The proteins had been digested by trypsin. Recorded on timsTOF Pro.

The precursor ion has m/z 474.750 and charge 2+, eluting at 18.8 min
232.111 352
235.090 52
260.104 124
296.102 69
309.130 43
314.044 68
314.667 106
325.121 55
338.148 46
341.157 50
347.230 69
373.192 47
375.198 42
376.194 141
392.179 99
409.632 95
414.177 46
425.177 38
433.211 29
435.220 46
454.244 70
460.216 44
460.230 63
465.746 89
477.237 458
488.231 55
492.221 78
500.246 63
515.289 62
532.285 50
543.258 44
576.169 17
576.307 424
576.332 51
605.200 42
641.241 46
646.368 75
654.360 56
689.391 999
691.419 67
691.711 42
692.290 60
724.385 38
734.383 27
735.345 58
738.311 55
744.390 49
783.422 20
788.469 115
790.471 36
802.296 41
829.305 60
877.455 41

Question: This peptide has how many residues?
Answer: It has 9 residues.

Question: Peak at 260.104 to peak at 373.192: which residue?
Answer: Between the peaks lies a gap of 113.088, matching leucine or isoleucine (L/I), for which the residue mass is 113.084.

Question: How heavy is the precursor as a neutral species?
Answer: By the relation M = (m/z − 1.00728) × 2, M is 947.485 Da.

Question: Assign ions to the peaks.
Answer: 376.19 = y4, 477.24 = y5, 576.31 = y6, 689.39 = y7, 788.47 = y8, 260.10 = b2, 373.19 = b3, 460.22 = y5-17, 454.24 = b4-18, 232.11 = a2, 465.75 = parent-18^2

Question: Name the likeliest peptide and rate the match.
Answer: C[Carbamidomethyl]VLVTGGSR (0.99)